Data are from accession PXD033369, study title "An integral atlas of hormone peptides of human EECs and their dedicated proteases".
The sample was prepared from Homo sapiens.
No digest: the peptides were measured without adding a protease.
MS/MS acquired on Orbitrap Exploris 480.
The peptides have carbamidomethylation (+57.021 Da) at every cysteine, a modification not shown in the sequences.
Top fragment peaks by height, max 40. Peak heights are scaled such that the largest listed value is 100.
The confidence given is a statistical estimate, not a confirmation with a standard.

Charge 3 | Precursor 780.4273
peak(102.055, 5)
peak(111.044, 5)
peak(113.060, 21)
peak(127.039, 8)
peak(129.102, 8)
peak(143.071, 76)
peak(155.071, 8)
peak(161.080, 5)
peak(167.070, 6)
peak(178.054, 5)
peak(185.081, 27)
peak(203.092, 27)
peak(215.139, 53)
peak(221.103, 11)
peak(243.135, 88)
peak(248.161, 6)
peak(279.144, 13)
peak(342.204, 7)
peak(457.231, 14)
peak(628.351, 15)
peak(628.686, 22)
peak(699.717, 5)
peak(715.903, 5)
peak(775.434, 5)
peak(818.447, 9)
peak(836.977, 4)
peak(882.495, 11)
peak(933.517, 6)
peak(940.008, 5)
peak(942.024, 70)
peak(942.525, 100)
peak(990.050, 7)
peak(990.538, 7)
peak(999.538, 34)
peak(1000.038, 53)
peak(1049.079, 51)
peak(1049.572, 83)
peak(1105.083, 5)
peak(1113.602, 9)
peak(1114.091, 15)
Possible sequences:
  LEVDPNIQAVRTQEKEQIKT | fairly confident
Modifications: none; Backbone bonds with an ion: 6 of 19; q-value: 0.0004; From protein: Keratin, type II cytoskeletal 8 (KRT8, P05787); Protein positions: 78-97; Taxon: Homo sapiens; Measured neutral mass: 2338.260 Da; Order not shown by the fragments: P5-Q8, A9-I18, K19-T20
Fragment assignments: y2 (248.161); y12 2+ (715.903); y16 2+ (942.024); y17 2+ (999.538); y18 2+ (1049.079); y18 3+ (699.717); y19 2+ (1113.602); b2 (243.135); b3 (342.204); b4 (457.231); y1-H2O (102.055); y16-NH3 2+ (933.517); y17-H2O 2+ (990.538); y19-NH3 2+ (1105.083); a2 (215.139); y16 2+ M+1 (942.525); y17 2+ M+1 (1000.038); y18 2+ M+1 (1049.572)